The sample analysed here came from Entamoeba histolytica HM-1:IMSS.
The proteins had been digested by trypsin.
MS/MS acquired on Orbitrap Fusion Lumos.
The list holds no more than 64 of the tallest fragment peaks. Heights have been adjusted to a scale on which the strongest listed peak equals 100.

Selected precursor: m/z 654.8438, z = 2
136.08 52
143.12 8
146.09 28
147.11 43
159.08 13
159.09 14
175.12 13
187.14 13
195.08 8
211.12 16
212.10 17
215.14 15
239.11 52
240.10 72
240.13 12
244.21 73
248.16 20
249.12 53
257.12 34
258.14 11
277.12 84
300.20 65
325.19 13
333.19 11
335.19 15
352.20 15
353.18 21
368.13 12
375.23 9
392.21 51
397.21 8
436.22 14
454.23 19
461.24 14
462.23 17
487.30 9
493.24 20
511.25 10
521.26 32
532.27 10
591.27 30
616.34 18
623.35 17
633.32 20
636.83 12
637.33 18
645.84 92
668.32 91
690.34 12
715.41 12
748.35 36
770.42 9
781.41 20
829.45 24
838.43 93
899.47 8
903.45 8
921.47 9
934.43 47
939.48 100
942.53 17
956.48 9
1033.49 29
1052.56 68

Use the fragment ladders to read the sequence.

Precursor (2+) at m/z 654.8438: neutral mass 1307.673 Da.

y ladder (C-terminus first), start = water + proton (19.018):
y1 147.11: +128.09 = K
y2 248.16: +101.05 = T
y3 335.19: +87.03 = S
y4 392.21: +57.02 = G
y5 521.26: +129.05 = E
y6 668.32: +147.06 = F
y7 781.41: +113.09 = L/I
y8 838.43: +57.02 = G
y9 939.48: +101.05 = T
y10 1052.56: +113.08 = L/I
What is left from the last y ion to MH+: 256.12 = a mass that would fit Q + Q

Together the steps give [256.12]LTGLFEGSTK, with each open stretch written as its mass. L is written for L/I.

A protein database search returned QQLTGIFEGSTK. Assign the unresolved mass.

QQ accounts for the 256.12 gap (calc. 256.117).
The whole peptide comes to 1307.672 Da, against 1307.673 measured.

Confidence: 99%
Fragment annotation:
| m/z | ion |
|---|---|
| 939.48 | y9 |
| 838.43 | y8 |
| 645.84 | p-H2O 2+ |
| 668.32 | y6 |
| 240.10 | b2-NH3 |
| 1052.56 | y10 |
| 239.11 | b2-H2O |
| 392.21 | y4 |
| 147.11 | y1 |
| 257.12 | b2 |
| 521.26 | y5 |
| 353.18 | b3-NH3 |
| 248.16 | y2 |
| 781.41 | y7 |
| 454.23 | b4-NH3 |
| 623.35 | b6-H2O |
| 352.20 | b3-H2O |
| 215.14 | LT internal |
| 335.19 | y3 |
| 461.24 | y9-H2O 2+ |
| 159.08 | TG internal |
| 187.14 | LT-CO internal |
| 511.25 | b5-NH3 |
| 956.48 | b9-H2O |
| 770.42 | b7-H2O |
| 921.47 | y9-H2O |
| 899.47 | b8-H2O |
Likely also present: FEVWDTAGQEK/2 at m/z 655.31, with b2 277.12, y5 532.27, y6 633.32, y7 748.35, y8 934.43, y9 1033.49